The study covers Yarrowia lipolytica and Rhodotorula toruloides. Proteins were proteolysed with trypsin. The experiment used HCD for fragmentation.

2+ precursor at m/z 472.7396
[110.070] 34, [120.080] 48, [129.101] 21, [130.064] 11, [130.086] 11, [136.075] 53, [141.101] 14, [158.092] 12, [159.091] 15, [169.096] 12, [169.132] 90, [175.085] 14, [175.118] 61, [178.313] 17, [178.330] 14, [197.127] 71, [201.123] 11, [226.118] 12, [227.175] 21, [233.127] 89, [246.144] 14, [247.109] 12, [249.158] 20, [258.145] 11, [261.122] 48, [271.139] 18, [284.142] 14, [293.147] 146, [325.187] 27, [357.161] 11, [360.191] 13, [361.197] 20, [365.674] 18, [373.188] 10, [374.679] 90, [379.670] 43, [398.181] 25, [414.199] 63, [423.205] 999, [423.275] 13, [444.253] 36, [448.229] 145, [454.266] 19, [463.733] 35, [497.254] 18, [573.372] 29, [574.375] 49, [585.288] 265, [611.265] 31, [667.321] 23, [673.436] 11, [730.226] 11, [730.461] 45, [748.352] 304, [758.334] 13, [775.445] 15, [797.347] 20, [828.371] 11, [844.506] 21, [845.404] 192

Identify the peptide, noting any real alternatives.
VPYHSWR, 0.99

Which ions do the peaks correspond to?
110.07 (immonium H); 136.08 (immonium Y); 158.09 (y(1)-NH3); 159.09 (immonium W); 169.13 (a(2)); 175.12 (y(1)); 197.13 (b(2)); 233.13 (internal PY-CO); 261.12 (internal PY); 284.14 (y(4)-H2O++); 293.15 (y(4)++); 360.19 (b(3)); 361.20 (y(2)); 365.67 (y(5)-H2O++); 374.68 (y(5)++); 398.18 (internal PYH); 414.20 (y(6)-H2O++); 423.21 (y(6)++); 448.23 (y(3)); 463.73 (parent-H2O++); 497.25 (b(4)); 585.29 (y(4)); 748.35 (y(5)); 828.37 (y(6)-NH3); 845.40 (y(6))

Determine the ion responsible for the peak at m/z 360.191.
m/z 360.191 is labelled b(3), which refers to the first 3 residues (VPY), charge 1+.

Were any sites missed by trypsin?
No, none.

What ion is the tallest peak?
It is y(6)++ at m/z 423.205: the last 6 residues (PYHSWR), charge 2+.

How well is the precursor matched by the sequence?
Taking 472.7405 as the calculated m/z, the error equals -1.9 ppm.